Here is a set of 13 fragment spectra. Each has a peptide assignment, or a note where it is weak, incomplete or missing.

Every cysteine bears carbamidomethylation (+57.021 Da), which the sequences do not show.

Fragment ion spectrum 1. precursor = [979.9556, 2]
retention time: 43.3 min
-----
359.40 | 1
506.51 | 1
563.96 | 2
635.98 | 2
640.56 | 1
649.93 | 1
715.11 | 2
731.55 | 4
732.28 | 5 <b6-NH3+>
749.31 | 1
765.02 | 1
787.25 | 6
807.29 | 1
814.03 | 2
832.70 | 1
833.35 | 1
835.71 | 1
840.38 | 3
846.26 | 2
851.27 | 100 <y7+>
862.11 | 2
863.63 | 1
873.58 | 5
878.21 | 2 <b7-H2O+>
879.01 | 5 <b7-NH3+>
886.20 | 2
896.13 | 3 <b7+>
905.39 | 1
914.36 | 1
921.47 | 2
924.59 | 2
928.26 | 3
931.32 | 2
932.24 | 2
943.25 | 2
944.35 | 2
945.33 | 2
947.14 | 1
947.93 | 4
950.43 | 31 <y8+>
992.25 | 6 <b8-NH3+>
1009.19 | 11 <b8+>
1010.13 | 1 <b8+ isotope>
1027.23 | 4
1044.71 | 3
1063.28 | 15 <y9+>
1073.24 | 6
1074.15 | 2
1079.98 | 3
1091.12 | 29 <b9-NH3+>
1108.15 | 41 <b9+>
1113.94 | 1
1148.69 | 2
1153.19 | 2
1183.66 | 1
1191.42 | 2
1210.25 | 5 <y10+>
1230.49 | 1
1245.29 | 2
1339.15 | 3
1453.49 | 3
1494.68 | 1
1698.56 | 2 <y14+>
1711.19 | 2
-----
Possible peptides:
#1 LM[+15.9949]MNNEFIVPM[+15.9949]TEETK (75%)
#2 LMM[+15.9949]NNEFIVPM[+15.9949]TEETK (20%)
The peaks do not settle the modification site.
Protein: Ryanodine receptor 2 (Ryr2, E9Q401); Species: Mus musculus

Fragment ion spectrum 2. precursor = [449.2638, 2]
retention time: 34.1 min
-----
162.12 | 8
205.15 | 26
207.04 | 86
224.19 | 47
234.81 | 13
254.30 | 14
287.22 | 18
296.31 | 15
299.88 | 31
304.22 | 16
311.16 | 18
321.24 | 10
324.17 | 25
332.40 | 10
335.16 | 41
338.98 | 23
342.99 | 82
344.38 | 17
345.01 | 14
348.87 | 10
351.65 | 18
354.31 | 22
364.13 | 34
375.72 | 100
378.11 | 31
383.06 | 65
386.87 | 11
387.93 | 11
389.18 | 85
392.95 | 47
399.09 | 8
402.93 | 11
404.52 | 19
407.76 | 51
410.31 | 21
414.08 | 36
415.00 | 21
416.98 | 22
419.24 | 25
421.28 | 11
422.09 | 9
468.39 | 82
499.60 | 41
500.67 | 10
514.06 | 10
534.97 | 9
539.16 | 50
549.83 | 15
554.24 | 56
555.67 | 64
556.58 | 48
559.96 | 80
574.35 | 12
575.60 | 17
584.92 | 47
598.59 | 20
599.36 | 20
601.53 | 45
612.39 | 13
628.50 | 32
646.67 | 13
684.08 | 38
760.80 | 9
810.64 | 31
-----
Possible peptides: unidentified

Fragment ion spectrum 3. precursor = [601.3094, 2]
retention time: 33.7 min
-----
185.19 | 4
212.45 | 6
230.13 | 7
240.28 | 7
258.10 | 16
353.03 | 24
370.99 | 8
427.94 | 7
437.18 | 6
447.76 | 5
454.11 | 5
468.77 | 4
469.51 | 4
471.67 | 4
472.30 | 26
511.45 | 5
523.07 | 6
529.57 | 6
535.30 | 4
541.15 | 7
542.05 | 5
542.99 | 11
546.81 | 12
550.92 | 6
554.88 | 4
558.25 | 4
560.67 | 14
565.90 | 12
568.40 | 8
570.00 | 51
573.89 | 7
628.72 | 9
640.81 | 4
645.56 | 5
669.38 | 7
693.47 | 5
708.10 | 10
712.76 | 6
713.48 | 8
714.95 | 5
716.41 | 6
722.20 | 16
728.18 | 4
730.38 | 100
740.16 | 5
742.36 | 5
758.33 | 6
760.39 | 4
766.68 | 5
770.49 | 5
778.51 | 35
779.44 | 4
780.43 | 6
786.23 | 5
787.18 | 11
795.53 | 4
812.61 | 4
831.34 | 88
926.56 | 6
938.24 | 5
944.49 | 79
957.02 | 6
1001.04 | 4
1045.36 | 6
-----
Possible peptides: no confident match

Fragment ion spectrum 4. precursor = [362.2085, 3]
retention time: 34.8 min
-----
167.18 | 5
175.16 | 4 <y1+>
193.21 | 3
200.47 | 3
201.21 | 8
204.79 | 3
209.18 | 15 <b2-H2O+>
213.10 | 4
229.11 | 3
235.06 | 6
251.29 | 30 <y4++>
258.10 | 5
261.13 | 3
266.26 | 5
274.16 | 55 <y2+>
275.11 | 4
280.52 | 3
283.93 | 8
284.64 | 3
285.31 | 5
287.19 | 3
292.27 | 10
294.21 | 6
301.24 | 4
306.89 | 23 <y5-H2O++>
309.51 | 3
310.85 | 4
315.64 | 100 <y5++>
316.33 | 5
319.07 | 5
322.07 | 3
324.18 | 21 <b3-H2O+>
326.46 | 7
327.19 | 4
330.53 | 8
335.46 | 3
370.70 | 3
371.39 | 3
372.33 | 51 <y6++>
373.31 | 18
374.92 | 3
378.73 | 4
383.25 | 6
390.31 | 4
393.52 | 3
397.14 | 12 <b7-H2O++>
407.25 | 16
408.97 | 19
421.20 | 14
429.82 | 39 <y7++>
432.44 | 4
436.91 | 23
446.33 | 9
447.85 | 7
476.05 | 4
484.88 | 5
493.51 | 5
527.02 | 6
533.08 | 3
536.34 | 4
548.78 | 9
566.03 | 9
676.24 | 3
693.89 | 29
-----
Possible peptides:
#1 EPDLEKVVR (95%)
Monoisotopic mass: 1083.5924 Da; Precursor error: +10.4 ppm; Backbone bonds with an ion: 6 of 8; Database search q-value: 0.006; Protein: Ryanodine receptor 2 (Ryr2, E9Q401); Species: Mus musculus; Residues whose order the peaks leave open: E1-P2, K6-V7

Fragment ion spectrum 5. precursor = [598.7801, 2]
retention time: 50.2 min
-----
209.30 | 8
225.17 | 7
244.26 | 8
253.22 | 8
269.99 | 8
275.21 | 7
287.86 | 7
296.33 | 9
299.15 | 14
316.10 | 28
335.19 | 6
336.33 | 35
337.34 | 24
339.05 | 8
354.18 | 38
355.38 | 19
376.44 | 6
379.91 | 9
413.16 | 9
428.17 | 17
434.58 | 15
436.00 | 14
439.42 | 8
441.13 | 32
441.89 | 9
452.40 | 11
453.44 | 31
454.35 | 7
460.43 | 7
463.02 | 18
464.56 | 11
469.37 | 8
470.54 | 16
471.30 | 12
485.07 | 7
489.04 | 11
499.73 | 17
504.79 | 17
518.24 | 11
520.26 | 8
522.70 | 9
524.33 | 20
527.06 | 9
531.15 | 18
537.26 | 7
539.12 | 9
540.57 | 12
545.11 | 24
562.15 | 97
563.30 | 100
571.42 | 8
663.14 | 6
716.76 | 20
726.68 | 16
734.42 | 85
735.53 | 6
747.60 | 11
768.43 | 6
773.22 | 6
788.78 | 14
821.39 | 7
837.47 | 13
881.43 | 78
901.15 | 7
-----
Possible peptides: no confident match

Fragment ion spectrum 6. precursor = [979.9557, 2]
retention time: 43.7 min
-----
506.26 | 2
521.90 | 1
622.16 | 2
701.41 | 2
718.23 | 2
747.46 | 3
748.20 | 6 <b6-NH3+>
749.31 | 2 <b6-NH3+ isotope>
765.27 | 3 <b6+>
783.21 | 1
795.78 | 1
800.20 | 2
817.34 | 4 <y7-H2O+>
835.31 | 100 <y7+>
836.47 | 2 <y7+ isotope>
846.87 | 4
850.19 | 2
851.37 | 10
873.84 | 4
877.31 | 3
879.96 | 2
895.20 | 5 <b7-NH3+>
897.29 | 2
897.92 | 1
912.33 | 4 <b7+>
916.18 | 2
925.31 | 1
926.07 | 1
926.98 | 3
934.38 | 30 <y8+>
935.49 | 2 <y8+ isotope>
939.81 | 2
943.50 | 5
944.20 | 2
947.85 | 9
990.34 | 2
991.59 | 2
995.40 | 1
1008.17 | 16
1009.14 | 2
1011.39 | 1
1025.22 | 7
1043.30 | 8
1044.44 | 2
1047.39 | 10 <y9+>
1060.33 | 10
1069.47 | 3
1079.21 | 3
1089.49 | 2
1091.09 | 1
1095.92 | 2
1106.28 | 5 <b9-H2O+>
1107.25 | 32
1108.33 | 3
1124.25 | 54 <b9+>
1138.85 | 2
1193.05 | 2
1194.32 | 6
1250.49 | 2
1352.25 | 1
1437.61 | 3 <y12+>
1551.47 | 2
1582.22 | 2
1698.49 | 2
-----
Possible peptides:
#1 LM[+15.9949]M[+15.9949]NNEFIVPMTEETK (99%)
Monoisotopic mass: 1957.8835 Da; Precursor error: +6.8 ppm; Backbone bonds with an ion: 5 of 15; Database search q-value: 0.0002; Protein: Ryanodine receptor 2 (Ryr2, E9Q401); Species: Mus musculus; Residues whose order the peaks leave open: L1-N4, N5-E6, P10-K16

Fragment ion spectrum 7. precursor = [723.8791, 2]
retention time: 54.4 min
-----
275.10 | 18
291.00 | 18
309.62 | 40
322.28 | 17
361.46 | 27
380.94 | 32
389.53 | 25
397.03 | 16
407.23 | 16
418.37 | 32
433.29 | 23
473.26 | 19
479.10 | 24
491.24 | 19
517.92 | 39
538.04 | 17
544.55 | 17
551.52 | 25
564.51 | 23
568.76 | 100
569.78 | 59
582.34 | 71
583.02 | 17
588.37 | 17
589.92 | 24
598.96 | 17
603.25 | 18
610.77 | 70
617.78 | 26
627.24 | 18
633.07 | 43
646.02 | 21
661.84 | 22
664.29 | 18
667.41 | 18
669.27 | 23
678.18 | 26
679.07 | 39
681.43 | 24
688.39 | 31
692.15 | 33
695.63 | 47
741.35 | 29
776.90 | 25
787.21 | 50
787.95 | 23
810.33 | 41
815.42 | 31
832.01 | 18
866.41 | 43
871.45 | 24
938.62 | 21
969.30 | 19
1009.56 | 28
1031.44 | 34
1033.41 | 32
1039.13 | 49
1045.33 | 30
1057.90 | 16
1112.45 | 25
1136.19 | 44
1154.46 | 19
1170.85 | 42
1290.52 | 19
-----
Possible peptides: unidentified

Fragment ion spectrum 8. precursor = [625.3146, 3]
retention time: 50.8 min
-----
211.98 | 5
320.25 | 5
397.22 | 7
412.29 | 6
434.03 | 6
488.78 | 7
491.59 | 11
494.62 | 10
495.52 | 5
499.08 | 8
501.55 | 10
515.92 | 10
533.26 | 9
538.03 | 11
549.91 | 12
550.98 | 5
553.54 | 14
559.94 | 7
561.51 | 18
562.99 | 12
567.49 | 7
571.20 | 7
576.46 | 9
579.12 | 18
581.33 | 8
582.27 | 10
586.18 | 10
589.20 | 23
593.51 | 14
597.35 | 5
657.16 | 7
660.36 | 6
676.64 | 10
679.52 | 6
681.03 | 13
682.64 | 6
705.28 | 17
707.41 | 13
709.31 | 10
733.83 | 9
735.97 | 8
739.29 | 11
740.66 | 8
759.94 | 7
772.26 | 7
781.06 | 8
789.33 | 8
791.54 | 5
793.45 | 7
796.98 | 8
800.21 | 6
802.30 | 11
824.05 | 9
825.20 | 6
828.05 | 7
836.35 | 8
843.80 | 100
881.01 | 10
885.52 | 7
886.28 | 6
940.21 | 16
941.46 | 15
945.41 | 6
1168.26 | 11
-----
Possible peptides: no peptide assigned

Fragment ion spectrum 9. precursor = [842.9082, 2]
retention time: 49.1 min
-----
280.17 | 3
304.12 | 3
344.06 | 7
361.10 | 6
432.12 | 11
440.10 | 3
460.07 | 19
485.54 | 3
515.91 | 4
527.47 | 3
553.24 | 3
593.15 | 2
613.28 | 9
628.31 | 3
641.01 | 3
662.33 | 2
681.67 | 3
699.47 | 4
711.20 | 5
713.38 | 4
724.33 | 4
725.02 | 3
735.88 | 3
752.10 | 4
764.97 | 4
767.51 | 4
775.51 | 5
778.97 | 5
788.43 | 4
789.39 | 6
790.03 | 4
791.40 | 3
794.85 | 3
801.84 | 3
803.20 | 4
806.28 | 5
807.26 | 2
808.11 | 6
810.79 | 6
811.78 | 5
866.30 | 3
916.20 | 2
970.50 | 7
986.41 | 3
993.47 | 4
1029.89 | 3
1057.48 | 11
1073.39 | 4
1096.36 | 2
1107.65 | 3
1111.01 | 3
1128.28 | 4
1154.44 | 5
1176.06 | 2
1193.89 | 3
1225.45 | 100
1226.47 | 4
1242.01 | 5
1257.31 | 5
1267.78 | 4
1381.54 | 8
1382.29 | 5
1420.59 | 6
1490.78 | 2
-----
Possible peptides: unknown

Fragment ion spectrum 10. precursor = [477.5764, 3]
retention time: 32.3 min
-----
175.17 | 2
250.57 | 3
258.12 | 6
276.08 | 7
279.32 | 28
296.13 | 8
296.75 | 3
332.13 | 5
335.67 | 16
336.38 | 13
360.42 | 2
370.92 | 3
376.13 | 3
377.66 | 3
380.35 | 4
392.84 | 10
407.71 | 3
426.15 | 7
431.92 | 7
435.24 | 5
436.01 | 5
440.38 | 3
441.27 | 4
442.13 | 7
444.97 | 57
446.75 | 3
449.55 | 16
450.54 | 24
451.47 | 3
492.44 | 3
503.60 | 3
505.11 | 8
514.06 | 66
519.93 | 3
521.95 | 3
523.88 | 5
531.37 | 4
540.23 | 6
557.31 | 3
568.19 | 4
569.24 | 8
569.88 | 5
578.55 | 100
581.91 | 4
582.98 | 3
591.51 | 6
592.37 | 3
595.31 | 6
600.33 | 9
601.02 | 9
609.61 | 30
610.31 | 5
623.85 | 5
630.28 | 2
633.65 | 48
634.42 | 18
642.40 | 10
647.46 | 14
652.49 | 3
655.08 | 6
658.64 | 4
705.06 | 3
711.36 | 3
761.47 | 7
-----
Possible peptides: not identified

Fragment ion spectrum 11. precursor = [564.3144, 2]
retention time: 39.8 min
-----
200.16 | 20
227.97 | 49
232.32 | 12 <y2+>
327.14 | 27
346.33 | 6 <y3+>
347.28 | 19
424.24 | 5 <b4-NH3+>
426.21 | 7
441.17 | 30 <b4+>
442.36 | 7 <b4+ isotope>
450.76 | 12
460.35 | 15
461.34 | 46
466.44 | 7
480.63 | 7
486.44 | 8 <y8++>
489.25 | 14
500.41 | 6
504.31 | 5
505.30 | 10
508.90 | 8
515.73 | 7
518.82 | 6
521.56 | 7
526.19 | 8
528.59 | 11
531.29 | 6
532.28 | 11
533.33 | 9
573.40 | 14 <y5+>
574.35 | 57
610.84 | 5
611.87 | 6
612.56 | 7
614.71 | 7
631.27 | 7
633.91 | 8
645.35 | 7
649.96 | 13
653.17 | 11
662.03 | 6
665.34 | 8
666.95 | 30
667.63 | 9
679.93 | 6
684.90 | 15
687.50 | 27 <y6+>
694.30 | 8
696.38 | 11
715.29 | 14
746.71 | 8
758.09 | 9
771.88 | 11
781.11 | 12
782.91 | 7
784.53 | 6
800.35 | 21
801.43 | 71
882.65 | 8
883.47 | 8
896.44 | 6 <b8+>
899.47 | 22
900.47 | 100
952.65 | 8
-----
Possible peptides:
#1 VGRQNARNGR (45%)
#2 something else (55%)

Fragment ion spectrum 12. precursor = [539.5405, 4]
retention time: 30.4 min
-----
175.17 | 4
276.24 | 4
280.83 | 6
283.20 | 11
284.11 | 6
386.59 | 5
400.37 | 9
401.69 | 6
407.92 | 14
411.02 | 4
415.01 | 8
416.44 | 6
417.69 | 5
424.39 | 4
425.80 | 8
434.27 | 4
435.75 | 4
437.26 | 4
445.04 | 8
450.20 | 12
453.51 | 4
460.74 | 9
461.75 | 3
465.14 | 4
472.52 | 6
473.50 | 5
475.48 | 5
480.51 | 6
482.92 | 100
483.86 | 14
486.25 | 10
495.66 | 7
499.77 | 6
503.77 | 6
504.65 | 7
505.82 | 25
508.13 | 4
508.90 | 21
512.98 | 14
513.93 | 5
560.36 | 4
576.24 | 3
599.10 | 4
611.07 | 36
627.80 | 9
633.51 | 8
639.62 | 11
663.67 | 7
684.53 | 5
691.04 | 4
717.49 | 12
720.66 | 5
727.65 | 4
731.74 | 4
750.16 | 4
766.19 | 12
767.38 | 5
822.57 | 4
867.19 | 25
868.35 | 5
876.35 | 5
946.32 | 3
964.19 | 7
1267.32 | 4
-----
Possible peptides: unassigned

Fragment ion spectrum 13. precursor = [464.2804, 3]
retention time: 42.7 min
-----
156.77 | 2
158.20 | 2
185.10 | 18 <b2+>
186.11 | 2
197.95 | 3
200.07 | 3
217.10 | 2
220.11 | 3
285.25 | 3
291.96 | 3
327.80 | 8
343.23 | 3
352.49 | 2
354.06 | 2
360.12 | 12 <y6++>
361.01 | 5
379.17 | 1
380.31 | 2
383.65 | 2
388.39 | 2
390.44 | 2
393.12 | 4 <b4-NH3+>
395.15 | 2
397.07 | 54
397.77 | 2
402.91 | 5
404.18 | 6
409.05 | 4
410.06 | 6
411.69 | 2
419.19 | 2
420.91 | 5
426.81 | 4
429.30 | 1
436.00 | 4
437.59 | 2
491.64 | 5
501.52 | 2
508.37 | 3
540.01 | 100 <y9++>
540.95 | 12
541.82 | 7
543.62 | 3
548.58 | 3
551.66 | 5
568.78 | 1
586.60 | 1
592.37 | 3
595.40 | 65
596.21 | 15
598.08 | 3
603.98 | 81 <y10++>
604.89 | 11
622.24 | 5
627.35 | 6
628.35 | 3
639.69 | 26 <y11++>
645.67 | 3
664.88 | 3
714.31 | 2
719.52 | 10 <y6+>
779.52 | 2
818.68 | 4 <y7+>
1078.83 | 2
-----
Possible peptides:
#1 LAQPYVGVFLKR (85%)
#2 something else (15%)
Monoisotopic mass: 1389.8133 Da; Precursor error: +4.4 ppm; Backbone bonds with an ion: 5 of 11; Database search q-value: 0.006; Protein: Lon protease homolog, mitochondrial (Lonp1, Q8CGK3); Species: Mus musculus; Residues whose order the peaks leave open: P4-Y5, G7-R12

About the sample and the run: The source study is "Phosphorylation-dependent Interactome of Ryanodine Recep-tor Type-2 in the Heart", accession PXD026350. This sample is of Mus musculus origin. The study maps proteins that bind the cardiac ryanodine receptor RyR2 in mouse ventricles and asks how phosphorylation at serine 2814 changes these interactions. Wild-type ventricular lysates were pulled down with anti-RyR2 antibody, IgG isotype control or beads only. Parallel anti-RyR2 pull-downs were done from wild-type, S2814A (non-phosphorylatable) and S2814D (phosphomimetic) knock-in mice. Conditions of this sample: material: heart ventricle lysate. enzyme=trypsin. Fragmentation by CID; spectra measured on LTQ Orbitrap Discovery. The fragment scans are low resolution (about ±0.5 m/z).